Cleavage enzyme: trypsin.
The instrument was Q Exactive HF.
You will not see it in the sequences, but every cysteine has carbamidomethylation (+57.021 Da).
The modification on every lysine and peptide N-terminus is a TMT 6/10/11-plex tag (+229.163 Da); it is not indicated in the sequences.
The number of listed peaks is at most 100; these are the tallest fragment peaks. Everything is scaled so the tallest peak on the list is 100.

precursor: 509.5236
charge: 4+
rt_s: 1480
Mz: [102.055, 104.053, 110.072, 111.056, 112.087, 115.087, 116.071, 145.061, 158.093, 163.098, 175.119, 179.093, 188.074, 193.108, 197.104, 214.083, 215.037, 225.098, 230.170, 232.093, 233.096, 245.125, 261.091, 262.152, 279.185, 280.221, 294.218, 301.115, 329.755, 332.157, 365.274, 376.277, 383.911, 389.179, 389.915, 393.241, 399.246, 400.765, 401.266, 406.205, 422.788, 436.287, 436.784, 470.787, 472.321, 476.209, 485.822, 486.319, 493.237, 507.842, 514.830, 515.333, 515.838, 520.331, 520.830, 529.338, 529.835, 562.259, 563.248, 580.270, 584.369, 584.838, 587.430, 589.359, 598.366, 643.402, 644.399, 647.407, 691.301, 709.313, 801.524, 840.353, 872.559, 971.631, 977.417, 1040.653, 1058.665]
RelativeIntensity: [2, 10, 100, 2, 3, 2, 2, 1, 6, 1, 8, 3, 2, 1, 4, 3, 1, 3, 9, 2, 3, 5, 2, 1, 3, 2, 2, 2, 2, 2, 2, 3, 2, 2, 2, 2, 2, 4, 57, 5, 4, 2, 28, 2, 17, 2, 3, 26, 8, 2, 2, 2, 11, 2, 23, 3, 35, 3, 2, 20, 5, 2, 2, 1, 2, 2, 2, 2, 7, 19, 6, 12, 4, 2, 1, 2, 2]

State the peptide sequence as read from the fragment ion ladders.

Precursor m/z = 509.5236, charge = 4+, neutral mass = 2034.065 Da.

We read the y series from the C-terminus, starting from water plus a proton (19.018):
y1 175.119: +156.101 = R
y2 262.152: +87.033 = S
y4 406.205: +144.053 = a gap (could be G + S, in either order)
y5 493.237: +87.032 = S
y6 580.270: +87.033 = S
y7 709.313: +129.043 = E
y8 840.353: +131.040 = M
y9 977.417: +137.064 = H
What remains between the final y ion and the whole peptide (MH+)? 1057.66 = a gap of unknown composition

b fragments, read from the N-terminus, starting with one proton (1.007):
b1 587.430: +586.423 = K(+229.16) with the terminal +229.16
b3 801.524: +214.094 = a gap (could be D + V, in either order)
b4 872.559: +71.035 = A
b5 971.631: +99.072 = V
b6 1058.665: +87.034 = S

Combined: K[gap 214.094]AVSHMESS[gap 144.053]SR. These steps give only the mass of each gap.

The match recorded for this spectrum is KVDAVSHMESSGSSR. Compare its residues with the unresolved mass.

214.094 = VD (calculated 214.095)
144.053 = GS (calculated 144.053)
The peptide's calculated mass is 2034.057 Da.

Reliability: very high, 99%
Matched peaks: 102.055 imm(E), 104.053 imm(M), 110.072 imm(H), 112.087 imm(R-NH3), 145.061 internal-SG, 158.093 y1-NH3, 175.119 y1, 197.104 internal-SH-CO, 214.083 internal-SSG-H2O, 225.098 internal-SH, 230.170 tag ion, 232.093 internal-SSG, 233.096 internal-ME-CO, 245.125 y2-NH3, 261.091 internal-ME, 262.152 y2, 294.218 b1++, 332.157 y3-NH3, 389.179 y4-NH3, 399.246 b7+++, 401.266 b3++, 406.205 y4, 436.784 b4++, 476.209 y5-NH3, 486.319 b5++, 493.237 y5, 520.830 b6-H2O++, 529.835 b6++, 562.259 y6-H2O, 563.248 y6-NH3, 580.270 y6, 587.430 b1, 589.359 b7-H2O++, 598.366 b7++, 691.301 y7-H2O, 709.313 y7, 801.524 b3, 840.353 y8, 872.559 b4, 971.631 b5, 977.417 y9, 1040.653 b6-H2O, 1058.665 b6